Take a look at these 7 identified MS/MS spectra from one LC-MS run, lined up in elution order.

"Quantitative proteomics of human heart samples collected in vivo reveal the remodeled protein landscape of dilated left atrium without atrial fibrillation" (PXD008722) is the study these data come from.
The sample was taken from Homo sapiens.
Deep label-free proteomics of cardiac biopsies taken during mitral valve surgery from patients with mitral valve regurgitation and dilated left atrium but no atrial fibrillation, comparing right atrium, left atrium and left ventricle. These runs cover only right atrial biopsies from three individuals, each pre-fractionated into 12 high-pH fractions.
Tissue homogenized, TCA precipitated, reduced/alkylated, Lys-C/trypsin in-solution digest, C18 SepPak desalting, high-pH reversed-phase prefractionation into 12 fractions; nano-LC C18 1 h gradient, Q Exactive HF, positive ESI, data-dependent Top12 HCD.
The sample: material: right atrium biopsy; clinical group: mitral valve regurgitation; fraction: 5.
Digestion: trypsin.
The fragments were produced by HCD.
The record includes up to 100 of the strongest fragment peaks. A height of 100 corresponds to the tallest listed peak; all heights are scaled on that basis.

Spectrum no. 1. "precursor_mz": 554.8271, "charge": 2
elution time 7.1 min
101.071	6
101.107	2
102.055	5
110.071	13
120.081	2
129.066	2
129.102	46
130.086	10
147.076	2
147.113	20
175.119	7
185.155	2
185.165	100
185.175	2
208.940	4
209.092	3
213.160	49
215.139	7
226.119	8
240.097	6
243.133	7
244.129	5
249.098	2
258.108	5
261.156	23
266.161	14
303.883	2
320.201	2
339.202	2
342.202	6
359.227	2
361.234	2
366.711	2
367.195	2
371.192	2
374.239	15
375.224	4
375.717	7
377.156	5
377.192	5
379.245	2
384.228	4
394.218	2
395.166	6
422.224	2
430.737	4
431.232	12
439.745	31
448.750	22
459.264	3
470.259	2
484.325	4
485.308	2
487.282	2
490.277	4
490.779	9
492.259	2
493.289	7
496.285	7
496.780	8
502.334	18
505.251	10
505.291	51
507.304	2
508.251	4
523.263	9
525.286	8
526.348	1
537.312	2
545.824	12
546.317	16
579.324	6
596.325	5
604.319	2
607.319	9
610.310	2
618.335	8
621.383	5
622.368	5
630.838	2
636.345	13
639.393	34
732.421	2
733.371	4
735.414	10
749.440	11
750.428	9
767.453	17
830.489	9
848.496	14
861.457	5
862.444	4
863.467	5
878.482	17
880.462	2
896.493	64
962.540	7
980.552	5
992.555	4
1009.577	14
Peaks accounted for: {"y1": 147.113, "y2": 261.156, "y3": 374.239, "y4": 502.334, "y5": 639.393, "y5(2+)": 320.201, "y6": 767.453, "y6(2+)": 384.228, "y7": 896.493, "y7(2+)": 448.750, "y8": 1009.577, "y8(2+)": 505.291, "b2": 213.160, "b3": 342.202, "b4": 470.259, "b5": 607.319, "b6": 735.414, "b7": 848.496, "b8": 962.540, "y1-H2O": 129.102, "y1-NH3": 130.086, "y2-NH3": 244.129, "y4-H2O": 484.325, "y4-NH3": 485.308, "y5-NH3": 622.368, "y6-NH3": 750.428, "y6-NH3(2+)": 375.717, "y7-H2O": 878.482, "y7-H2O(2+)": 439.745, "y8-NH3": 992.555, "y8-H2O(2+)": 496.285, "y8-NH3(2+)": 496.780, "b7-H2O": 830.489, "a2": 185.165, "a5": 579.324, "prec-H2O(2+)": 545.824, "prec-NH3(2+)": 546.317, "internal LE-CO": 215.139, "internal EQ-H2O": 240.097, "internal LE": 243.133, "internal EQ": 258.108, "internal HK": 266.161, "internal LEQ": 371.192, "internal EQH-H2O": 377.156, "internal HKL": 379.245, "internal QHK": 394.218, "internal EQH": 395.166, "internal HKLN": 493.289, "internal QHKL": 507.304, "internal LEQH": 508.251, "internal EQHK": 523.263, "immonium Q": 101.071, "immonium K": 101.107, "immonium E": 102.055, "immonium H": 110.071}
Call: VLEQHKLNK - 99%
Error: -0.4 ppm

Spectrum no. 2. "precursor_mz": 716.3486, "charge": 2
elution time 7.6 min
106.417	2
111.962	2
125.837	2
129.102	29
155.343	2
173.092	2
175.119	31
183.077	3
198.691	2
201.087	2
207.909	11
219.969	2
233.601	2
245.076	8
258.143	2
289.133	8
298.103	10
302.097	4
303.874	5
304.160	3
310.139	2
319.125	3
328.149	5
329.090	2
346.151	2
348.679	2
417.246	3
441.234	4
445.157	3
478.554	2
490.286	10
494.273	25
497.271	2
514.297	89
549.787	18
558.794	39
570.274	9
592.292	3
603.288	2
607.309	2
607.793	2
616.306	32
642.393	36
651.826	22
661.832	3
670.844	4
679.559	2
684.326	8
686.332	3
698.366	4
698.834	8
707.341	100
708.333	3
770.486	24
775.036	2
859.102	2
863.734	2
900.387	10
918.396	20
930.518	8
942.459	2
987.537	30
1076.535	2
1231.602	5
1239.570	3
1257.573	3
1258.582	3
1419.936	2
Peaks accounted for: {"y1": 175.119, "y2": 304.160, "y3": 417.246, "y4": 514.297, "y5": 642.393, "y6": 770.486, "y7": 930.518, "y8": 987.537, "y8(2+)": 494.273, "y9(2+)": 558.794, "y10": 1231.602, "y10(2+)": 616.306, "y11(2+)": 651.826, "b2": 201.087, "b4": 445.157, "b8": 918.396, "b11": 1257.573, "y4-NH3": 497.271, "y9-H2O(2+)": 549.787, "y10-NH3(2+)": 607.793, "b2-H2O": 183.077, "b3-H2O": 298.103, "b8-H2O": 900.387, "b11-H2O": 1239.570, "a2": 173.092, "prec-H2O(2+)": 707.341, "internal DE": 245.076, "internal C[Carbamidomethyl]K": 289.133, "internal DEG": 302.097, "internal GC[Carbamidomethyl]K": 346.151, "b11 iso1": 1258.582}
Call: EADEGC[Carbamidomethyl]KKPLER - 99%
Error: +0.2 ppm

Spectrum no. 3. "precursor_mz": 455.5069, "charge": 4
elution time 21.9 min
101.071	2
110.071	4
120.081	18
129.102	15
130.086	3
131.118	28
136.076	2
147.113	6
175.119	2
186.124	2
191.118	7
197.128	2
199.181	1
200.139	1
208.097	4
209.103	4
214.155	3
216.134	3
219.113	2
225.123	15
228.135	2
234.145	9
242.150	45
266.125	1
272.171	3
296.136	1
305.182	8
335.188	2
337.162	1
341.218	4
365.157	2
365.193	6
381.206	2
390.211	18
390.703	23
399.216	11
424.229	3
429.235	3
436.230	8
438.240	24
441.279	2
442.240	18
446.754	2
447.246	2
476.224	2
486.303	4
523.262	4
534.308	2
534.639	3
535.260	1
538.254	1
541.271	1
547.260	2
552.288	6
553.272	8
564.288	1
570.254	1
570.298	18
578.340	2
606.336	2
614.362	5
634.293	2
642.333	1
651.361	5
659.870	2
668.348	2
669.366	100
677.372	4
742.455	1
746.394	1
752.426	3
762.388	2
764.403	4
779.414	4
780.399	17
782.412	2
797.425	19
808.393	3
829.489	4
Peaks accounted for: {"y1": 175.119, "y2": 272.171, "y4": 486.303, "y5": 614.362, "y6": 742.455, "y7": 829.489, "y12(2+)": 659.870, "y14(2+)": 752.426, "y15(3+)": 534.308, "b2": 219.113, "y12-NH3(2+)": 651.361, "b6-H2O": 570.298, "a2": 191.118, "immonium Q": 101.071, "immonium F": 120.081, "y15(3+) iso1": 534.639}
Call: FAPGKSTTSISKQTLPR - 90%
Error: -0.8 ppm

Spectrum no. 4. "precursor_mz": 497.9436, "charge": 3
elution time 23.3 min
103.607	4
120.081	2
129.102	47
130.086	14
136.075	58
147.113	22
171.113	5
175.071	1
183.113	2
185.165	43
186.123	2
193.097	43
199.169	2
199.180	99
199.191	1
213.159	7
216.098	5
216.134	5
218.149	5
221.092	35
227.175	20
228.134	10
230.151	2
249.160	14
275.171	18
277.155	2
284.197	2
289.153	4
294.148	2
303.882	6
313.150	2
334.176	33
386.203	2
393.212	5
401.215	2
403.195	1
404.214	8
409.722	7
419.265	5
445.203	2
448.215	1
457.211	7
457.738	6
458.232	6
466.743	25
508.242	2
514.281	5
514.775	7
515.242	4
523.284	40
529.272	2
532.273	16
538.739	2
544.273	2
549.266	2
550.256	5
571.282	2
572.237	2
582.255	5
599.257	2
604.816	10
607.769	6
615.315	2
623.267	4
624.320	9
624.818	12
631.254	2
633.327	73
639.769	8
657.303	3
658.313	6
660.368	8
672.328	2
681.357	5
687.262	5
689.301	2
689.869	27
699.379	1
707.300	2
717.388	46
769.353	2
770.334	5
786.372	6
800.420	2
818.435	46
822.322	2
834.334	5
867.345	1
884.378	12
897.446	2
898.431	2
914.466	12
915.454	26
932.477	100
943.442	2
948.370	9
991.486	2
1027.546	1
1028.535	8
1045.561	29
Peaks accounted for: {"y1": 147.113, "y2": 218.149, "y3": 275.171, "y4": 404.214, "y5": 532.273, "y6": 660.368, "y7": 717.388, "y8": 818.435, "y8(2+)": 409.722, "y9": 932.477, "y9(2+)": 466.743, "y10": 1045.561, "y10(2+)": 523.284, "y11(2+)": 604.816, "y12(2+)": 633.327, "y13(2+)": 689.869, "b2": 227.175, "b3": 284.197, "y1-H2O": 129.102, "y1-NH3": 130.086, "y4-H2O": 386.203, "y5-NH3": 515.242, "y7-H2O": 699.379, "y8-H2O": 800.420, "y9-H2O": 914.466, "y9-NH3": 915.454, "y9-H2O(2+)": 457.738, "y9-NH3(2+)": 458.232, "y10-H2O": 1027.546, "y10-NH3": 1028.535, "y10-H2O(2+)": 514.281, "y10-NH3(2+)": 514.775, "y12-H2O(2+)": 624.320, "y12-NH3(2+)": 624.818, "y13-NH3(2+)": 681.357, "a2": 199.180, "internal LG": 171.113, "internal GK": 186.123, "internal GY-CO": 193.097, "internal NT": 216.098, "internal GY": 221.092, "internal IN": 228.134, "internal YI-CO": 249.160, "internal YI": 277.155, "internal LGY": 334.176, "internal NTGK": 401.215, "internal GYIN": 448.215, "immonium Y": 136.075}
Call: ILGYINTGKQEGAK - 99%
Error: -0.2 ppm
Likely co-fragmented peptide: LVDSKNFDDYM[Oxidation]K [z=3] - b2 213.159, y2 294.148, y3 457.211, y4 572.237, y5 687.262, y6 834.334, y7 948.370

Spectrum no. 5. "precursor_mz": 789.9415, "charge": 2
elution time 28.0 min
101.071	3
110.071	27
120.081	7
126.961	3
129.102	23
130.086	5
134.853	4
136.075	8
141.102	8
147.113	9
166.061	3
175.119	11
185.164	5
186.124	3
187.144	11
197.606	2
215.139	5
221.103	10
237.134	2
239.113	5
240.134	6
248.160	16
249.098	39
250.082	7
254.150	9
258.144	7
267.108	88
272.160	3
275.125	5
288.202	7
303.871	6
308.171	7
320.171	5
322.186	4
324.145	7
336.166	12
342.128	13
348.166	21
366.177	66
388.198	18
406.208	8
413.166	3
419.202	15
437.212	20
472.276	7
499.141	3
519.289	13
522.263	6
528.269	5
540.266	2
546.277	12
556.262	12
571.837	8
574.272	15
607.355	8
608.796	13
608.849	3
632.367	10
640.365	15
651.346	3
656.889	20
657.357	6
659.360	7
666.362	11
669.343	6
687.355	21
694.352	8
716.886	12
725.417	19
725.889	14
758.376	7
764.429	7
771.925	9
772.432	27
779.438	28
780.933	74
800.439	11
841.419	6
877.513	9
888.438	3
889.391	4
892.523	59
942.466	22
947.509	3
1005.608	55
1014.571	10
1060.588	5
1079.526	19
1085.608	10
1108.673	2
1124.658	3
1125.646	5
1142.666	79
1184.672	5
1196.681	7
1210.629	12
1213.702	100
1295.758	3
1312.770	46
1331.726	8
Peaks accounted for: {"y1": 147.113, "y2": 248.160, "y4": 519.289, "y5": 632.367, "y6": 779.438, "y7": 892.523, "y8": 1005.608, "y9": 1142.666, "y9(2+)": 571.837, "y10": 1213.702, "y10(2+)": 607.355, "y11": 1312.770, "y11(2+)": 656.889, "y12(2+)": 725.417, "b2": 267.108, "b3": 366.177, "b4": 437.212, "b5": 574.272, "b6": 687.355, "b7": 800.439, "b8": 947.509, "b9": 1060.588, "b10(2+)": 608.849, "b11": 1331.726, "b11(2+)": 666.362, "b12(2+)": 716.886, "y1-H2O": 129.102, "y1-NH3": 130.086, "y9-H2O": 1124.658, "y9-NH3": 1125.646, "y10-NH3": 1196.681, "b2-H2O": 249.098, "b3-H2O": 348.166, "b4-H2O": 419.202, "b5-H2O": 556.262, "b6-H2O": 669.343, "b11-H2O(2+)": 657.357, "a2": 239.113, "a5": 546.277, "a6": 659.360, "prec-H2O(2+)": 780.933, "internal HV": 237.134, "internal HVA": 308.171, "internal AHL": 322.186, "immonium H": 110.071, "immonium F": 120.081}
Call: EHVAHLLFLRDTK - 99%
Error: +0.4 ppm

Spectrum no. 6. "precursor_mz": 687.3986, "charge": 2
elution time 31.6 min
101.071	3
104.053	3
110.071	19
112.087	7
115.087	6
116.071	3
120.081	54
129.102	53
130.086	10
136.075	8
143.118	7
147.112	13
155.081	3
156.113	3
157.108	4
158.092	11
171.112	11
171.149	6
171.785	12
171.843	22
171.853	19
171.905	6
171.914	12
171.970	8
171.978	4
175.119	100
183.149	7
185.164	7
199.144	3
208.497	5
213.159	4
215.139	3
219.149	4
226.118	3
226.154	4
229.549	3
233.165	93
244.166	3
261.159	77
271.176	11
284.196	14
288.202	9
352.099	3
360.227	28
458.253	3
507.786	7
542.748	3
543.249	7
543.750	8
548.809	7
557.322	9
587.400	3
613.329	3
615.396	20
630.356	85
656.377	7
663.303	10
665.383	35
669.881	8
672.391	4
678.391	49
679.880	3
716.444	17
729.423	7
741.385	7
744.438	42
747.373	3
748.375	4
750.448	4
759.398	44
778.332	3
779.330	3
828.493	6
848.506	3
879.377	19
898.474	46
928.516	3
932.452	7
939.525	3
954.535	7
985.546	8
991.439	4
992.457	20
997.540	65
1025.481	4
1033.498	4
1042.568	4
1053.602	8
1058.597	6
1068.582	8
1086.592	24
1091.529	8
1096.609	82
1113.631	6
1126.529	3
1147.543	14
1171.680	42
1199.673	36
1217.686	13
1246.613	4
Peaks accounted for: {"y1": 175.119, "y2": 288.202, "y6": 630.356, "y7": 759.398, "y8(2+)": 458.253, "y9(2+)": 507.786, "y10": 1113.631, "y10(2+)": 557.322, "b2": 261.159, "b3": 360.227, "b5": 615.396, "b6": 744.438, "b8": 928.516, "b9": 985.546, "b10": 1086.592, "b11": 1199.673, "y1-H2O": 157.108, "y1-NH3": 158.092, "y2-NH3": 271.176, "y6-NH3": 613.329, "y7-H2O": 741.385, "y8-NH3": 898.474, "y9-NH3": 997.540, "y10-NH3": 1096.609, "y10-NH3(2+)": 548.809, "b10-H2O": 1068.582, "a2": 233.165, "a5": 587.400, "a6": 716.444, "a10": 1058.597, "a11": 1171.680, "prec-H2O(2+)": 678.391, "internal VV-CO": 171.149, "internal IV-CO": 185.164, "internal VV": 199.144, "internal IV": 213.159, "internal TL": 215.139, "immonium R-NH3": 112.087, "immonium F": 120.081}
Call: FIVVREPSGTLR - 99%
Error: -0.0 ppm

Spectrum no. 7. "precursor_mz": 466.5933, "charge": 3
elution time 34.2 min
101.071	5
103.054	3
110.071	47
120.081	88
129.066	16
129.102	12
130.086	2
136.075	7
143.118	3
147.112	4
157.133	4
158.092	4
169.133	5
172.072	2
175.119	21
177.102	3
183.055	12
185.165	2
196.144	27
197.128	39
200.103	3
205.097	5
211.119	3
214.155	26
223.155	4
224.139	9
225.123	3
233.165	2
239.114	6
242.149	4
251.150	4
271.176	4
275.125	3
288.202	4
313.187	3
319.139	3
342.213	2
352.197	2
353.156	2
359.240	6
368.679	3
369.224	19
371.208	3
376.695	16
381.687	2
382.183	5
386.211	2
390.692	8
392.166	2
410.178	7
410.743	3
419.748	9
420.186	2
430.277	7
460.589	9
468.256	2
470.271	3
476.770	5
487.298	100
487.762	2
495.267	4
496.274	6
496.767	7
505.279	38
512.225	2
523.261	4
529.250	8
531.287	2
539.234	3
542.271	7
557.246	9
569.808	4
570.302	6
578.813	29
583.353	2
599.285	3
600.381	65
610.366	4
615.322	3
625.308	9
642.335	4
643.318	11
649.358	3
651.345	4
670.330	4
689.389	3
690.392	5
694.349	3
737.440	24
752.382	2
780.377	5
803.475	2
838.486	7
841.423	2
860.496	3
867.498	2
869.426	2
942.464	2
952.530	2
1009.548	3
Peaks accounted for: {"y1": 175.119, "y2": 288.202, "y3": 359.240, "y4": 430.277, "y5": 487.298, "y6": 600.381, "y7": 737.440, "y7(2+)": 369.224, "y8": 838.486, "y8(2+)": 419.748, "y9": 952.530, "y9(2+)": 476.770, "y10": 1009.548, "y10(2+)": 505.279, "y11(2+)": 578.813, "y11(3+)": 386.211, "b2": 242.149, "y1-NH3": 158.092, "y2-NH3": 271.176, "y3-NH3": 342.213, "y5-NH3": 470.271, "y6-NH3": 583.353, "y8-H2O(2+)": 410.743, "y9-NH3(2+)": 468.256, "y10-H2O(2+)": 496.274, "y10-NH3(2+)": 496.767, "y11-H2O(2+)": 569.808, "y11-NH3(2+)": 570.302, "b2-H2O": 224.139, "b2-NH3": 225.123, "b3-H2O": 371.208, "b5-H2O": 542.271, "b6-H2O": 643.318, "b7-H2O": 780.377, "b7-H2O(2+)": 390.692, "a1": 101.071, "a2": 214.155, "prec-H2O(3+)": 460.589, "internal GA": 129.066, "internal GN": 172.072, "internal FG-CO": 177.102, "internal GAA": 200.103, "internal FG": 205.097, "internal TH-CO": 211.119, "internal HI-CO": 223.155, "internal TH": 239.114, "internal HI": 251.150, "internal IGAA": 313.187, "internal FGN": 319.139, "internal THI": 352.197, "internal NTH": 353.156, "internal GNTH": 410.178, "internal FGNT": 420.186, "immonium H": 110.071, "immonium F": 120.081}
Call: QIFGNTHIGAALR - 99%
Error: +0.4 ppm